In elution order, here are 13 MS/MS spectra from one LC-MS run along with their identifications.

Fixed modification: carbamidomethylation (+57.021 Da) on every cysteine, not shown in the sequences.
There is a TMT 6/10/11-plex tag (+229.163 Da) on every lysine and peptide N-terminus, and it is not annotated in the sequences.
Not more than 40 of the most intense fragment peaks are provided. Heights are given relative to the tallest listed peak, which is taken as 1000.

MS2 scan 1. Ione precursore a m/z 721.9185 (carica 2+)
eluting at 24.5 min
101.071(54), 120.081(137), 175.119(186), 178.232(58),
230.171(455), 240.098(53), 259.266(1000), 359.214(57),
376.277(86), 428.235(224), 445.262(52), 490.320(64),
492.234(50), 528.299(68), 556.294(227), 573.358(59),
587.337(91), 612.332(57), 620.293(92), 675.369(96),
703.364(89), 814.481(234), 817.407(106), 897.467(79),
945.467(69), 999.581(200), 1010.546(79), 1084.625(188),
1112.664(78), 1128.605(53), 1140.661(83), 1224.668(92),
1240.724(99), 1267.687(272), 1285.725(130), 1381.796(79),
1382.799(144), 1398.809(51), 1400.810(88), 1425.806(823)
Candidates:
#1 ENRPTSIIQR	90%
Explained peaks:
101.071(54) "imm. Q", 120.081(137) "n/a", 175.119(186) "y1", 178.232(58) "n/a",
230.171(455) "cleaved tag", 240.098(53) "n/a", 259.266(1000) "n/a", 359.214(57) "b1",
376.277(86) "n/a", 428.235(224) "n/a", 445.262(52) "a2", 490.320(64) "n/a",
492.234(50) "n/a", 528.299(68) "n/a", 556.294(227) "n/a", 573.358(59) "n/a",
587.337(91) "n/a", 612.332(57) "b3-NH3", 620.293(92) "n/a", 675.369(96) "n/a",
703.364(89) "n/a", 814.481(234) "y7", 817.407(106) "n/a", 897.467(79) "b6-NH3",
945.467(69) "n/a", 999.581(200) "n/a", 1010.546(79) "b7-NH3", 1084.625(188) "y9",
1112.664(78) "a8", 1128.605(53) "n/a", 1140.661(83) "b8", 1224.668(92) "n/a",
1240.724(99) "n/a", 1267.687(272) "n/a", 1285.725(130) "n/a", 1381.796(79) "n/a",
1382.799(144) "n/a", 1398.809(51) "n/a", 1400.810(88) "n/a", 1425.806(823) "n/a"

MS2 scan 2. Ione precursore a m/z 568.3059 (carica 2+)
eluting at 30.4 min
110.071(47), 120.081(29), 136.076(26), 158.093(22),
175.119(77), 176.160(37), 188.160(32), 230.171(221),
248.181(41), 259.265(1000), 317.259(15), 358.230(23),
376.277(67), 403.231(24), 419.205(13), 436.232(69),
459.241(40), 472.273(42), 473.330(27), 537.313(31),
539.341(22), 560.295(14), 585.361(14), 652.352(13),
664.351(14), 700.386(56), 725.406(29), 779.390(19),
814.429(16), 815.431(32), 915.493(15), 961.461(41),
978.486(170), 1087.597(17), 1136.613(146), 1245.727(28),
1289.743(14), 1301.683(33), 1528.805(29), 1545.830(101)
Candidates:
#1 QNIDNFR	90%
Explained peaks:
110.071(47) "n/a", 120.081(29) "imm. F", 136.076(26) "n/a", 158.093(22) "y1-NH3",
175.119(77) "y1", 176.160(37) "n/a", 188.160(32) "n/a", 230.171(221) "cleaved tag",
248.181(41) "n/a", 259.265(1000) "n/a", 317.259(15) "n/a", 358.230(23) "b1",
376.277(67) "n/a", 403.231(24) "n/a", 419.205(13) "y3-NH3", 436.232(69) "y3",
459.241(40) "n/a", 472.273(42) "b2", 473.330(27) "n/a", 537.313(31) "n/a",
539.341(22) "n/a", 560.295(14) "n/a", 585.361(14) "b3", 652.352(13) "n/a",
664.351(14) "n/a", 700.386(56) "b4", 725.406(29) "n/a", 779.390(19) "n/a",
814.429(16) "b5", 815.431(32) "n/a", 915.493(15) "n/a", 961.461(41) "n/a",
978.486(170) "n/a", 1087.597(17) "n/a", 1136.613(146) "n/a", 1245.727(28) "n/a",
1289.743(14) "n/a", 1301.683(33) "n/a", 1528.805(29) "n/a", 1545.830(101) "n/a"

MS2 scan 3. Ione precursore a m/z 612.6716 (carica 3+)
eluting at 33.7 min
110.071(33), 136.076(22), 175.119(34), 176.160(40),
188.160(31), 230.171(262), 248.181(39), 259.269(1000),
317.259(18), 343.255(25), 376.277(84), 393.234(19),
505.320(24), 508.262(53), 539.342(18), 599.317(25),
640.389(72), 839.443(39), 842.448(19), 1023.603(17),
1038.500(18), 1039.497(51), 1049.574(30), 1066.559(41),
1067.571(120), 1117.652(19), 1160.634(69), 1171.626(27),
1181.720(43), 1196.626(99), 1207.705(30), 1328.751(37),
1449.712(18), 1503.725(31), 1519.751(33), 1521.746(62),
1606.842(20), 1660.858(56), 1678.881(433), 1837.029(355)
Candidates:
#1 YDKESDTYK	90%
Explained peaks:
110.071(33) "n/a", 136.076(22) "imm. Y", 175.119(34) "n/a", 176.160(40) "n/a",
188.160(31) "n/a", 230.171(262) "cleaved tag", 248.181(39) "n/a", 259.269(1000) "n/a",
317.259(18) "n/a", 343.255(25) "n/a", 376.277(84) "y1", 393.234(19) "b1",
505.320(24) "n/a", 508.262(53) "b2", 539.342(18) "y2", 599.317(25) "n/a",
640.389(72) "y3", 839.443(39) "n/a", 842.448(19) "y5", 1023.603(17) "n/a",
1038.500(18) "n/a", 1039.497(51) "n/a", 1049.574(30) "n/a", 1066.559(41) "n/a",
1067.571(120) "n/a", 1117.652(19) "n/a", 1160.634(69) "n/a", 1171.626(27) "n/a",
1181.720(43) "n/a", 1196.626(99) "b6", 1207.705(30) "n/a", 1328.751(37) "y7",
1449.712(18) "n/a", 1503.725(31) "n/a", 1519.751(33) "n/a", 1521.746(62) "n/a",
1606.842(20) "n/a", 1660.858(56) "n/a", 1678.881(433) "n/a", 1837.029(355) "n/a"

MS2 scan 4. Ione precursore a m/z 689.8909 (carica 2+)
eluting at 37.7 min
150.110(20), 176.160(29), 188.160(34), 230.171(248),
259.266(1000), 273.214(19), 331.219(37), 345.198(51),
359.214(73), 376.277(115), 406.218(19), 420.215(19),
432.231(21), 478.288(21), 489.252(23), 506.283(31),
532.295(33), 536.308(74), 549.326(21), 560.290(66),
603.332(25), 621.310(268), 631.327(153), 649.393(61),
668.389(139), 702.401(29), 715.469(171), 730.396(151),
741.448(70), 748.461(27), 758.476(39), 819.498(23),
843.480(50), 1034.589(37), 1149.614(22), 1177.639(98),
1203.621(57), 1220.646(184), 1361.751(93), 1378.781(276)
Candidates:
#1 DSGAAVICK	99%
Explained peaks:
150.110(20) "n/a", 176.160(29) "n/a", 188.160(34) "n/a", 230.171(248) "cleaved tag",
259.266(1000) "n/a", 273.214(19) "n/a", 331.219(37) "n/a", 345.198(51) "b1",
359.214(73) "n/a", 376.277(115) "y1", 406.218(19) "n/a", 420.215(19) "n/a",
432.231(21) "b2", 478.288(21) "n/a", 489.252(23) "b3", 506.283(31) "n/a",
532.295(33) "a4", 536.308(74) "y2", 549.326(21) "n/a", 560.290(66) "b4",
603.332(25) "a5", 621.310(268) "n/a", 631.327(153) "b5", 649.393(61) "y3",
668.389(139) "n/a", 702.401(29) "a6", 715.469(171) "n/a", 730.396(151) "b6",
741.448(70) "n/a", 748.461(27) "y4", 758.476(39) "n/a", 819.498(23) "y5",
843.480(50) "b7", 1034.589(37) "y8", 1149.614(22) "n/a", 1177.639(98) "n/a",
1203.621(57) "n/a", 1220.646(184) "n/a", 1361.751(93) "n/a", 1378.781(276) "p"

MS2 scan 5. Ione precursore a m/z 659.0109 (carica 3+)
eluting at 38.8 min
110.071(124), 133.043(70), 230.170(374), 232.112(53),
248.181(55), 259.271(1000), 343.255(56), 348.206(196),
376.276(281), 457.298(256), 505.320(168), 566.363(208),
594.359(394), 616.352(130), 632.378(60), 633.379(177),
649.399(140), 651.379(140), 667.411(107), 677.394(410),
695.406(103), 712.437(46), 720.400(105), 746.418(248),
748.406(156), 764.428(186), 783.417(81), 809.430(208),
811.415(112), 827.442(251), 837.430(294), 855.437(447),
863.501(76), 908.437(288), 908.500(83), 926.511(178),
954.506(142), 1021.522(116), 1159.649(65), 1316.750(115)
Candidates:
#1 LNHTCVICDQEK	99%
Explained peaks:
110.071(124) "imm. H", 133.043(70) "imm. C(cam)", 230.170(374) "cleaved tag", 232.112(53) "n/a",
248.181(55) "n/a", 259.271(1000) "n/a", 343.255(56) "b1", 348.206(196) "b4++",
376.276(281) "y1", 457.298(256) "b2", 505.320(168) "y2", 566.363(208) "a3",
594.359(394) "b3", 616.352(130) "y3-NH3", 632.378(60) "n/a", 633.379(177) "y3",
649.399(140) "n/a", 651.379(140) "n/a", 667.411(107) "a4", 677.394(410) "b4-H2O",
695.406(103) "b4", 712.437(46) "n/a", 720.400(105) "n/a", 746.418(248) "n/a",
748.406(156) "y4", 764.428(186) "n/a", 783.417(81) "n/a", 809.430(208) "n/a",
811.415(112) "n/a", 827.442(251) "a5", 837.430(294) "b5-H2O", 855.437(447) "b5",
863.501(76) "n/a", 908.437(288) "y5", 908.500(83) "n/a", 926.511(178) "a6",
954.506(142) "b6", 1021.522(116) "y6", 1159.649(65) "n/a", 1316.750(115) "n/a"

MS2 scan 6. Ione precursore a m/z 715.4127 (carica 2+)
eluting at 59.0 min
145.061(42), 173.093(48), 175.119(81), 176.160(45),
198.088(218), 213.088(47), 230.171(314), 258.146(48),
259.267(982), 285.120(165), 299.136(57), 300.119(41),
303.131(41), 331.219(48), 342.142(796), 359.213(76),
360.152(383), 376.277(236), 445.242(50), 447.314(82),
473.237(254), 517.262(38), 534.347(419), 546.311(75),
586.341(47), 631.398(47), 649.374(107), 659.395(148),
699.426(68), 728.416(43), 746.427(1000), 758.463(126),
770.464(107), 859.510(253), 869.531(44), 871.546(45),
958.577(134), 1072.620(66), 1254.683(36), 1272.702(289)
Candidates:
#1 ELGGLAVVGTER	90%
Explained peaks:
145.061(42) "n/a", 173.093(48) "n/a", 175.119(81) "y1", 176.160(45) "n/a",
198.088(218) "n/a", 213.088(47) "n/a", 230.171(314) "cleaved tag", 258.146(48) "n/a",
259.267(982) "n/a", 285.120(165) "n/a", 299.136(57) "n/a", 300.119(41) "n/a",
303.131(41) "n/a", 331.219(48) "a1", 342.142(796) "n/a", 359.213(76) "b1",
360.152(383) "n/a", 376.277(236) "n/a", 445.242(50) "n/a", 447.314(82) "n/a",
473.237(254) "n/a", 517.262(38) "n/a", 534.347(419) "n/a", 546.311(75) "n/a",
586.341(47) "b4", 631.398(47) "n/a", 649.374(107) "n/a", 659.395(148) "n/a",
699.426(68) "b5", 728.416(43) "n/a", 746.427(1000) "n/a", 758.463(126) "n/a",
770.464(107) "b6", 859.510(253) "n/a", 869.531(44) "b7", 871.546(45) "n/a",
958.577(134) "n/a", 1072.620(66) "n/a", 1254.683(36) "n/a", 1272.702(289) "n/a"

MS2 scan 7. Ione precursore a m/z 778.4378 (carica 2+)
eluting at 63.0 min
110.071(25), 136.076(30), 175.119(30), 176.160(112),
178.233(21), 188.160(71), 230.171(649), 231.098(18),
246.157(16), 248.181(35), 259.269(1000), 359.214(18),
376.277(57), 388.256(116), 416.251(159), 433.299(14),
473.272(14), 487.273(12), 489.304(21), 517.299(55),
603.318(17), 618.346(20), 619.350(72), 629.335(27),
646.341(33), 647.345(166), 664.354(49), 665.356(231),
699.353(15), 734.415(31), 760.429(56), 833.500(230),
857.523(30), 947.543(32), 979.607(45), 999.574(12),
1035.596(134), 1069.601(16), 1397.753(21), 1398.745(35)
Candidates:
#1 EQPDLGQALSLR	90%
Explained peaks:
110.071(25) "n/a", 136.076(30) "n/a", 175.119(30) "y1", 176.160(112) "n/a",
178.233(21) "n/a", 188.160(71) "n/a", 230.171(649) "cleaved tag", 231.098(18) "n/a",
246.157(16) "n/a", 248.181(35) "n/a", 259.269(1000) "n/a", 359.214(18) "b1",
376.277(57) "n/a", 388.256(116) "n/a", 416.251(159) "n/a", 433.299(14) "n/a",
473.272(14) "n/a", 487.273(12) "b2", 489.304(21) "n/a", 517.299(55) "n/a",
603.318(17) "n/a", 618.346(20) "n/a", 619.350(72) "n/a", 629.335(27) "n/a",
646.341(33) "n/a", 647.345(166) "n/a", 664.354(49) "n/a", 665.356(231) "n/a",
699.353(15) "b4", 734.415(31) "n/a", 760.429(56) "n/a", 833.500(230) "n/a",
857.523(30) "y8", 947.543(32) "n/a", 979.607(45) "n/a", 999.574(12) "n/a",
1035.596(134) "n/a", 1069.601(16) "y10", 1397.753(21) "n/a", 1398.745(35) "n/a"

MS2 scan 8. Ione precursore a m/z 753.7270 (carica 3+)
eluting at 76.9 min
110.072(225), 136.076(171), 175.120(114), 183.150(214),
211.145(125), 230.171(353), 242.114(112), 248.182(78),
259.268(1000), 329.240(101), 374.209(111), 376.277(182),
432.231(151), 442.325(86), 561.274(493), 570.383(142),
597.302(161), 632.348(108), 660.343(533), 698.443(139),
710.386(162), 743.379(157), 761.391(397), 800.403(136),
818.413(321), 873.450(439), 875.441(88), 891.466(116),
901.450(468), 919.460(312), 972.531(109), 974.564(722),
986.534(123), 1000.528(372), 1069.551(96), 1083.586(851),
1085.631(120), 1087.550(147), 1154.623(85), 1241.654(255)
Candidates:
#1 SDEVTGTVSAPIYLSTAYR	99%
Explained peaks:
110.072(225) "n/a", 136.076(171) "imm. Y", 175.120(114) "y1", 183.150(214) "internal PI-CO",
211.145(125) "internal PI", 230.171(353) "cleaved tag", 242.114(112) "n/a", 248.182(78) "n/a",
259.268(1000) "n/a", 329.240(101) "n/a", 374.209(111) "internal PIY", 376.277(182) "n/a",
432.231(151) "b2", 442.325(86) "n/a", 561.274(493) "b3", 570.383(142) "n/a",
597.302(161) "y5", 632.348(108) "a4", 660.343(533) "b4", 698.443(139) "n/a",
710.386(162) "y6", 743.379(157) "b5-H2O", 761.391(397) "b5", 800.403(136) "b6-H2O",
818.413(321) "b6", 873.450(439) "y7", 875.441(88) "n/a", 891.466(116) "a7",
901.450(468) "b7-H2O", 919.460(312) "b7", 972.531(109) "n/a", 974.564(722) "n/a",
986.534(123) "y8", 1000.528(372) "n/a", 1069.551(96) "n/a", 1083.586(851) "y9",
1085.631(120) "n/a", 1087.550(147) "b9-H2O", 1154.623(85) "y10", 1241.654(255) "y11"

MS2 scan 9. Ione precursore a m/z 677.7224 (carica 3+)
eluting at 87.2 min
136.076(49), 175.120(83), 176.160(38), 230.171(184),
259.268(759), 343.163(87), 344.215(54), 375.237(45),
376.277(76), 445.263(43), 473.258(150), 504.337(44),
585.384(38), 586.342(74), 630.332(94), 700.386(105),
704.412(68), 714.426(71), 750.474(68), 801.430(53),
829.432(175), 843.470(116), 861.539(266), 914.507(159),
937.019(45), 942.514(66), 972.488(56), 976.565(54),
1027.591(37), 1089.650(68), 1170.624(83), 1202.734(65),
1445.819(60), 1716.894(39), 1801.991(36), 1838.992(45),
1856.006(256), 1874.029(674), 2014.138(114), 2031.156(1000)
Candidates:
#1 NEINEILDKELSR	99%
Explained peaks:
136.076(49) "n/a", 175.120(83) "y1", 176.160(38) "n/a", 230.171(184) "cleaved tag",
259.268(759) "n/a", 343.163(87) "n/a", 344.215(54) "b1", 375.237(45) "y3",
376.277(76) "n/a", 445.263(43) "a2", 473.258(150) "b2", 504.337(44) "n/a",
585.384(38) "n/a", 586.342(74) "b3", 630.332(94) "n/a", 700.386(105) "b4",
704.412(68) "n/a", 714.426(71) "n/a", 750.474(68) "n/a", 801.430(53) "a5",
829.432(175) "b5", 843.470(116) "n/a", 861.539(266) "y5", 914.507(159) "n/a",
937.019(45) "n/a", 942.514(66) "b6", 972.488(56) "n/a", 976.565(54) "y6",
1027.591(37) "n/a", 1089.650(68) "y7", 1170.624(83) "b8", 1202.734(65) "y8",
1445.819(60) "y10", 1716.894(39) "n/a", 1801.991(36) "n/a", 1838.992(45) "n/a",
1856.006(256) "n/a", 1874.029(674) "n/a", 2014.138(114) "n/a", 2031.156(1000) "p"

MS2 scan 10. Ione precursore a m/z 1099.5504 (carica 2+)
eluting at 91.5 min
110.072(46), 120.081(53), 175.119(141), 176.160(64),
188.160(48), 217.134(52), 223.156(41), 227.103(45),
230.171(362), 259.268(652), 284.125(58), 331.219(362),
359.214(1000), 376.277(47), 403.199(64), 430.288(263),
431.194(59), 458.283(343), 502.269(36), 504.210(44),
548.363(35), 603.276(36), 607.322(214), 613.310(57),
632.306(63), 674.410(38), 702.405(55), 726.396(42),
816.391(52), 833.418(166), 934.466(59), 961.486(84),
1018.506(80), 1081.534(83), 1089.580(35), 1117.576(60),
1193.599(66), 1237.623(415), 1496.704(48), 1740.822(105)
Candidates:
#1 EVPFGSDGVFTPEGFVER	99%
Explained peaks:
110.072(46) "n/a", 120.081(53) "imm. F", 175.119(141) "y1", 176.160(64) "n/a",
188.160(48) "n/a", 217.134(52) "n/a", 223.156(41) "n/a", 227.103(45) "internal PE",
230.171(362) "cleaved tag", 259.268(652) "n/a", 284.125(58) "internal PEG", 331.219(362) "a1",
359.214(1000) "b1", 376.277(47) "n/a", 403.199(64) "n/a", 430.288(263) "a2",
431.194(59) "internal PEGF", 458.283(343) "b2", 502.269(36) "n/a", 504.210(44) "internal PFGSD",
548.363(35) "n/a", 603.276(36) "n/a", 607.322(214) "y5", 613.310(57) "n/a",
632.306(63) "n/a", 674.410(38) "a4", 702.405(55) "b4", 726.396(42) "n/a",
816.391(52) "y7-NH3", 833.418(166) "y7", 934.466(59) "y8", 961.486(84) "b7",
1018.506(80) "b8", 1081.534(83) "y9", 1089.580(35) "a9", 1117.576(60) "b9",
1193.599(66) "n/a", 1237.623(415) "y11", 1496.704(48) "y14", 1740.822(105) "y16"

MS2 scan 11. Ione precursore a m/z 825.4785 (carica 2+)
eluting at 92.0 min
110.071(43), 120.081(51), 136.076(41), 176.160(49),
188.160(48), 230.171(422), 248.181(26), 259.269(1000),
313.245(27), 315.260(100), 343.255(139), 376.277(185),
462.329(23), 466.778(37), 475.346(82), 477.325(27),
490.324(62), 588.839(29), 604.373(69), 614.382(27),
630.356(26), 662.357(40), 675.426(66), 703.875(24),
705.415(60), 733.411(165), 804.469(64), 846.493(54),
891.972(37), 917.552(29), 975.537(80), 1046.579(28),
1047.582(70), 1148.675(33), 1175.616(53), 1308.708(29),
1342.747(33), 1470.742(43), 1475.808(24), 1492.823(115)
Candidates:
#1 LFNEIEAEVK	99%
Explained peaks:
110.071(43) "n/a", 120.081(51) "imm. F", 136.076(41) "n/a", 176.160(49) "n/a",
188.160(48) "n/a", 230.171(422) "cleaved tag", 248.181(26) "n/a", 259.269(1000) "n/a",
313.245(27) "n/a", 315.260(100) "a1", 343.255(139) "b1", 376.277(185) "y1",
462.329(23) "a2", 466.778(37) "n/a", 475.346(82) "y2", 477.325(27) "n/a",
490.324(62) "b2", 588.839(29) "n/a", 604.373(69) "b3", 614.382(27) "n/a",
630.356(26) "n/a", 662.357(40) "n/a", 675.426(66) "y4", 703.875(24) "n/a",
705.415(60) "a4", 733.411(165) "b4", 804.469(64) "y5", 846.493(54) "b5",
891.972(37) "n/a", 917.552(29) "y6", 975.537(80) "b6", 1046.579(28) "b7",
1047.582(70) "n/a", 1148.675(33) "n/a", 1175.616(53) "b8", 1308.708(29) "n/a",
1342.747(33) "n/a", 1470.742(43) "n/a", 1475.808(24) "n/a", 1492.823(115) "n/a"

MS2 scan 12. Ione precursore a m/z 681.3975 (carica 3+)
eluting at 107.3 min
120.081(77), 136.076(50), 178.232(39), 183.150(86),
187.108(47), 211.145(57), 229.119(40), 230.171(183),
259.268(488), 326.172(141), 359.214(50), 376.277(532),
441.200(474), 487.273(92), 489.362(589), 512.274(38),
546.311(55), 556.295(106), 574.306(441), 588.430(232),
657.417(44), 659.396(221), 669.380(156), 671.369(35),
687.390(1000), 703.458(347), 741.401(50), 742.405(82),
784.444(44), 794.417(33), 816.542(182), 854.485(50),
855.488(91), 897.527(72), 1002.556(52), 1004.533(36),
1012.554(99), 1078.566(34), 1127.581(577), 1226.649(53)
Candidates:
#1 EQSLPLDDVLDVLK	99%
Explained peaks:
120.081(77) "n/a", 136.076(50) "n/a", 178.232(39) "n/a", 183.150(86) "internal LP-CO",
187.108(47) "n/a", 211.145(57) "internal LP", 229.119(40) "internal LD", 230.171(183) "cleaved tag",
259.268(488) "n/a", 326.172(141) "internal PLD", 359.214(50) "b1", 376.277(532) "y1",
441.200(474) "internal PLDD", 487.273(92) "b2", 489.362(589) "y2", 512.274(38) "n/a",
546.311(55) "a3", 556.295(106) "b3-H2O", 574.306(441) "b3", 588.430(232) "y3",
657.417(44) "n/a", 659.396(221) "a4", 669.380(156) "b4-H2O", 671.369(35) "n/a",
687.390(1000) "b4", 703.458(347) "y4", 741.401(50) "n/a", 742.405(82) "n/a",
784.444(44) "b5", 794.417(33) "n/a", 816.542(182) "y5", 854.485(50) "n/a",
855.488(91) "n/a", 897.527(72) "b6", 1002.556(52) "n/a", 1004.533(36) "n/a",
1012.554(99) "b7", 1078.566(34) "n/a", 1127.581(577) "b8", 1226.649(53) "b9"

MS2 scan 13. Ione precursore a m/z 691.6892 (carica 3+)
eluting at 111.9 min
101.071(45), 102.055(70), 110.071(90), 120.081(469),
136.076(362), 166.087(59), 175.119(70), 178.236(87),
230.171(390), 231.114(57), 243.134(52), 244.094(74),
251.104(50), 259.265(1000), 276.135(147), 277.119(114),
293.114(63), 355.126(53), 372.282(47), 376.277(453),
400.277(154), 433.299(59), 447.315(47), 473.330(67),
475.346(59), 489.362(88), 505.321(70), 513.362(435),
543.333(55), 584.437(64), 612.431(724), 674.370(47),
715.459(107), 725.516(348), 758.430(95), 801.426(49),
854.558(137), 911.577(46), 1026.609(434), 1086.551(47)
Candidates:
#1 GILVLEGDYEAGDAFQF	90%
Explained peaks:
101.071(45) "imm. Q", 102.055(70) "imm. E", 110.071(90) "n/a", 120.081(469) "imm. F",
136.076(362) "imm. Y", 166.087(59) "y1", 175.119(70) "n/a", 178.236(87) "n/a",
230.171(390) "cleaved tag", 231.114(57) "n/a", 243.134(52) "internal LE", 244.094(74) "internal AGD",
251.104(50) "n/a", 259.265(1000) "n/a", 276.135(147) "y2-H2O", 277.119(114) "y2-NH3",
293.114(63) "internal YE", 355.126(53) "n/a", 372.282(47) "a2", 376.277(453) "n/a",
400.277(154) "b2", 433.299(59) "n/a", 447.315(47) "n/a", 473.330(67) "n/a",
475.346(59) "n/a", 489.362(88) "n/a", 505.321(70) "n/a", 513.362(435) "b3",
543.333(55) "n/a", 584.437(64) "a4", 612.431(724) "b4", 674.370(47) "n/a",
715.459(107) "n/a", 725.516(348) "b5", 758.430(95) "n/a", 801.426(49) "n/a",
854.558(137) "b6", 911.577(46) "b7", 1026.609(434) "b8", 1086.551(47) "n/a"

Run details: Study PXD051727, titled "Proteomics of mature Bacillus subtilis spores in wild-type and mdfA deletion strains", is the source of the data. Sample organism: Bacillus subtilis PY79. Experimental condition: strain: PY79; material: mature spores; extract: high pH reversed-phase peptide fraction; fraction: 3. Enzyme: trypsin. The data come from Orbitrap Fusion.